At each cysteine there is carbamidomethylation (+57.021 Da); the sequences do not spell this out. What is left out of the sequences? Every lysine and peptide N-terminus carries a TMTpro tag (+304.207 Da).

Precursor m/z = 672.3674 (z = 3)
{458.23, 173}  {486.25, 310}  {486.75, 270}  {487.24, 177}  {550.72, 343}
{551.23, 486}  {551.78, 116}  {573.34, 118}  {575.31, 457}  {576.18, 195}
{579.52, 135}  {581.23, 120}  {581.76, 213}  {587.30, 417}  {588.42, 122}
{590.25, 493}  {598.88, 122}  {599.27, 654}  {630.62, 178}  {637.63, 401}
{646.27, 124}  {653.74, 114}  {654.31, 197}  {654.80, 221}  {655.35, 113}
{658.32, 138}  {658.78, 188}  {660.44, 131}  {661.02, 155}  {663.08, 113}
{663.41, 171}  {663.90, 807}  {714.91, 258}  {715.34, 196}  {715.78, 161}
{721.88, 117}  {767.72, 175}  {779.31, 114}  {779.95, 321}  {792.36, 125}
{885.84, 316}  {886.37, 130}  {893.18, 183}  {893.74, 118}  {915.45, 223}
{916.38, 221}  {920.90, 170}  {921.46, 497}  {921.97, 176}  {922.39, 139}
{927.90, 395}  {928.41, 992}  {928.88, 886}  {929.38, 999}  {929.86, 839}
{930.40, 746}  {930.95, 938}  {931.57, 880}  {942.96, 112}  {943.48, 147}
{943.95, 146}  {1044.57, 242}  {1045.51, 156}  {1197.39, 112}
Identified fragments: 587.30 is y5, 486.25 is y8^2+, 551.23 is y9^2+, 792.36 is y15^2+, 575.31 is b4, 915.45 is b8, 1044.57 is b9, 579.52 is b10^2+, 714.91 is b12^2+, 779.31 is b13^2+, 885.84 is b15^2+, 921.46 is b16^2+, 654.31 is b5-H2O, 458.23 is y4 or b8^2+, 576.18 is b4 isotope, 588.42 is y5 isotope, 1045.51 is b9 isotope
Likeliest peptide: GAAAPGADELRDELVAR (confidence 0.99)
Modifications: only the fixed ones | Theoretical neutral mass: 2014.0768 Da | Error: +1.8 ppm | Intensity explained: 23% | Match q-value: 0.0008 | Protein's organism: Streptomyces formicae | Neutral mass: 2014.080 Da

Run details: The sample was taken from Streptomyces formicae. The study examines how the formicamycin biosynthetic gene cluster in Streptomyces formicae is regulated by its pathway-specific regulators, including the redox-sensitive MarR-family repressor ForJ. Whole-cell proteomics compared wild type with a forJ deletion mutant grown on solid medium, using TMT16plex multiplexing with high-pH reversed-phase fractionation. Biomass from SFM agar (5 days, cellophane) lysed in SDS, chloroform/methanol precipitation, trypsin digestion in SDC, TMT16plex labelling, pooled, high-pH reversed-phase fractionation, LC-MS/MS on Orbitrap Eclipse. Conditions of this sample: material: whole-cell biomass; medium: SFM agar; time: 5 days growth. The proteins had been digested by trypsin. The spectra come from Orbitrap Eclipse, and fragmentation was by CID. Fragment masses are of low resolution, good to about 0.5 m/z.